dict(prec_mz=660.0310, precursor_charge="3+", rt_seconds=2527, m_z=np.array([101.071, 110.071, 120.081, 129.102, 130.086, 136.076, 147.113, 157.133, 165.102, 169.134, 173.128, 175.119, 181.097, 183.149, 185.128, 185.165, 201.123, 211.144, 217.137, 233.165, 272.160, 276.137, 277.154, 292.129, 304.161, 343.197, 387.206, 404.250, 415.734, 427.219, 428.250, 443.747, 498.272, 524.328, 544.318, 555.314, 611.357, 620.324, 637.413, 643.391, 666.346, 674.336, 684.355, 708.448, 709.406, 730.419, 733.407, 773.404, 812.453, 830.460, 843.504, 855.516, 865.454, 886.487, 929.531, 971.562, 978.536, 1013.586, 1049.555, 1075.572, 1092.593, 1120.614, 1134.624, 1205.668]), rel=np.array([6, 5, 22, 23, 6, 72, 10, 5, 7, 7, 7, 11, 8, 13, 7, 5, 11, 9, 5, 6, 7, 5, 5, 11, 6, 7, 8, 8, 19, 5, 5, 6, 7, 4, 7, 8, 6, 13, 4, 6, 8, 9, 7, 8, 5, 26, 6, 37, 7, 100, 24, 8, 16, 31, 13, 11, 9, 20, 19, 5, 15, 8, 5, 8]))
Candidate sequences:
#1 M[+15.9949]KPLMGVIYVPLTDKEK - probable
#2 MKPLM[+15.9949]GVIYVPLTDKEK - unlikely
Positional isomers that this scan does not fully resolve.
PTMs: oxidation on M1 | Calculated mass: 1977.0679 Da | Bonds covered: 10 of 16 | From protein: Protein-L-isoaspartate(D-aspartate) O-methyltransferase (PCMT1, P22061) | Position in protein: 205-221 | Taxon: Homo sapiens | Precursor neutral mass: 1977.071 Da | Residues whose order the peaks leave open: M1-K2, P3-G6, T13-D14, K15-E16
Peak identities, assuming the first: y1-H2O (129.10) | y1-NH3 (130.09) | imm. Y (136.08) | y1 (147.11) | int PL-CO (183.15) | int PL (211.14) | b2 (276.14) | int IY (277.15) | b7^2 (387.21) | y3 (404.25) | y7^2 (415.73) | int PLTD (427.22) | b8^2 (443.75) | int PLMGV (498.27) | int PLTDK (555.31) | int PLMGVI (611.36) | y5 (620.32) | b6 (674.34) | int PLTDKE (684.36) | b7-CH4SO (709.41) | y6 (733.41) | b7 (773.40) | y7-H2O (812.45) | y7 (830.46) | b8 (886.49) | y8 (929.53) | b9 (1049.56) | y9-NH3 (1075.57) | y9 (1092.59) | y10 (1205.67)

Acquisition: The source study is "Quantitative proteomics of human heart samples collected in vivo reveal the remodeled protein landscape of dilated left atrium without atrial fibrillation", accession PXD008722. Organism(s): Homo sapiens. Experimental condition: material: right atrium biopsy; clinical group: mitral valve regurgitation; fraction: 6. Protein digestion was performed with trypsin. Spectra were acquired by HCD fragmentation; the instrument was Q Exactive.